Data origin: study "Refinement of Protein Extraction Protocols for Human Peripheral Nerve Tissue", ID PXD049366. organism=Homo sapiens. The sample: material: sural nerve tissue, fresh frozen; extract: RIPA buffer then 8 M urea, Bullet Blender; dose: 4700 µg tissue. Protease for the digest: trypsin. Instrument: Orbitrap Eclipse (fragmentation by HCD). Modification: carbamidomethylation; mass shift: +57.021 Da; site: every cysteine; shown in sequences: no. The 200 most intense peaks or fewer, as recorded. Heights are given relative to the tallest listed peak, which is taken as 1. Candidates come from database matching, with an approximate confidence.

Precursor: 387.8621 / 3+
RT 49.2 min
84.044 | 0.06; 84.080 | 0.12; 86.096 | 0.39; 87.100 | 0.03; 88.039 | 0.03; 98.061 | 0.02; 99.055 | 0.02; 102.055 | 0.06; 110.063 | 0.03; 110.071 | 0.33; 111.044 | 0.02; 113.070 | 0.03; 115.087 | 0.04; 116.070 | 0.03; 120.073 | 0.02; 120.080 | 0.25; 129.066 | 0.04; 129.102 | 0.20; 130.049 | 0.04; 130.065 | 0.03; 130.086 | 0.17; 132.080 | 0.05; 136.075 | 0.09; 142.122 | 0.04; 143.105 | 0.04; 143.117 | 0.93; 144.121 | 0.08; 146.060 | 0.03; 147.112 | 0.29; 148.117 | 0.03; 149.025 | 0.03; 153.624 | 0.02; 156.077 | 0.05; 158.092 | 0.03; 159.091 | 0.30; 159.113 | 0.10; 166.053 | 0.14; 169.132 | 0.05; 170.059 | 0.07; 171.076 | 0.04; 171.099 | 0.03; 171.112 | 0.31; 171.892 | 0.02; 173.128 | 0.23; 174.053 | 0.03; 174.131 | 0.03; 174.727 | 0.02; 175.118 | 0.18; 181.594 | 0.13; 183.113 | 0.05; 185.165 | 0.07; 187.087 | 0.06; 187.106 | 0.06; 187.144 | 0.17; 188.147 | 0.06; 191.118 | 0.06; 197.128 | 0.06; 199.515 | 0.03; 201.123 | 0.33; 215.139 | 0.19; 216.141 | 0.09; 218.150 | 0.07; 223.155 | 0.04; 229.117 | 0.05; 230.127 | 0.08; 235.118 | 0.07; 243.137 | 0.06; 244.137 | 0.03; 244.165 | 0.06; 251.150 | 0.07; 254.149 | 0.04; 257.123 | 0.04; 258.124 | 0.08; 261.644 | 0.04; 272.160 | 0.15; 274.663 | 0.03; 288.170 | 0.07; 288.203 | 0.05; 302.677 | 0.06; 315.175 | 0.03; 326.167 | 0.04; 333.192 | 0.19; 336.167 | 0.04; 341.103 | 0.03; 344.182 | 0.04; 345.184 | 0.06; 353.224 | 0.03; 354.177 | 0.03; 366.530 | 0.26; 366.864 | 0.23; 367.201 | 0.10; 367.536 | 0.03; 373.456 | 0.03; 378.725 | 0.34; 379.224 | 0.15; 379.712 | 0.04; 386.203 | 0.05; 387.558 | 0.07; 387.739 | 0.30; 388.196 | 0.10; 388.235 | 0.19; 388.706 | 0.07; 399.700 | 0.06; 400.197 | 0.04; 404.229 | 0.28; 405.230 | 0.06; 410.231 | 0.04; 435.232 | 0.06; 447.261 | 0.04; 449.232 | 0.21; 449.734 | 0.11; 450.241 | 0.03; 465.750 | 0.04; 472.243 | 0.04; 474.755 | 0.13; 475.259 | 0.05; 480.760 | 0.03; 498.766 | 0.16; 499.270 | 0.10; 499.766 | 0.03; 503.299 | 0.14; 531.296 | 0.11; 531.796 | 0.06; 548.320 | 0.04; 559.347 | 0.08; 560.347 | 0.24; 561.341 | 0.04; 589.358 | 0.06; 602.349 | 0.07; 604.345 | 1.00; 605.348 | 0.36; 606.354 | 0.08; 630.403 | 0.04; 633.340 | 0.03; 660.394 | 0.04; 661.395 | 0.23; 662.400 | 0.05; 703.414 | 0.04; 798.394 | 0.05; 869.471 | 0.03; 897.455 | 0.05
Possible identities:
1. HIDREFVVM[Oxidation] | possible
Observed mass: 1160.564 Da
Identified fragments:
- 166.05: y1
- 251.15: b2
- 261.64: b4^2
- 326.17: b5^2
- 798.39: b6
- 399.70: b6^2
- 897.46: b7
- 449.23: b7^2
- 498.77: b8^2
- 201.12: y2-64
- 447.26: y4-64
- 223.16: a2
- 366.53: p-64^3
- 84.04: E-18 immonium
- 86.10: L/I immonium
- 88.04: D immonium
- 102.06: E immonium
- 110.07: H immonium
- 120.08: F immonium
- 87.10: L/I immonium 13C
- 366.86: p-64^3 13C
- 367.20: p-64^3 13C2
- 367.54: p-64^3 13C3
- 449.73: b7^2 13C
- 499.27: b8^2 13C